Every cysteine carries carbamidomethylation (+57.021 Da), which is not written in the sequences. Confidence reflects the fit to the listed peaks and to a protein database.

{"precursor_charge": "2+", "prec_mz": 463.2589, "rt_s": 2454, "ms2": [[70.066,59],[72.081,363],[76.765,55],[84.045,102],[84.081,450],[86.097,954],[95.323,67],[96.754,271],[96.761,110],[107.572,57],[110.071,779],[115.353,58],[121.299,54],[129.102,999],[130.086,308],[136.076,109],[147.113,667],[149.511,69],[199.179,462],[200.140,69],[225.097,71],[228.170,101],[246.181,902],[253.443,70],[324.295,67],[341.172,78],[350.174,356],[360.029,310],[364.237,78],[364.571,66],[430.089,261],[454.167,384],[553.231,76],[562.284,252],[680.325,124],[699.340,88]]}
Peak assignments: {"147.113": "y1 +K", "246.181": "y2 +V", "562.284": "y5 +SND", "699.340": "y6 +H", "350.174": "y6²⁺", "364.237": "b3 +LLH", "680.325": "b6 +SND", "129.102": "y1-H2O", "130.086": "y1-NH3", "228.170": "y2-H2O", "341.172": "y6-H2O²⁺", "199.179": "a2", "225.097": "int(HS)", "454.167": "int(HSND)", "72.081": "imm V", "84.081": "imm K-NH3", "86.097": "imm L/I", "110.071": "imm H"}
Likeliest peptide: LLHSNDVK (high, 95%)
Theoretical neutral mass: 924.5029 Da
Precursor mass error: +0.4 ppm
Cleavages seen: 4 of 7
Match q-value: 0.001
Protein match: PDZ domain-containing protein (TRIADDRAFT_54719, B3RST2)
Residues: 719-726
Stretches of unproven order: S4-D6

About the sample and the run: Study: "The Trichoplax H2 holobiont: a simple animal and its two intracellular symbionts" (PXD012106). The sample comes from Trichoplax sp. H2. Sample details: material: whole animals. Peptides were generated by digestion with trypsin. MS instrument: Q Exactive | fragmentation: HCD.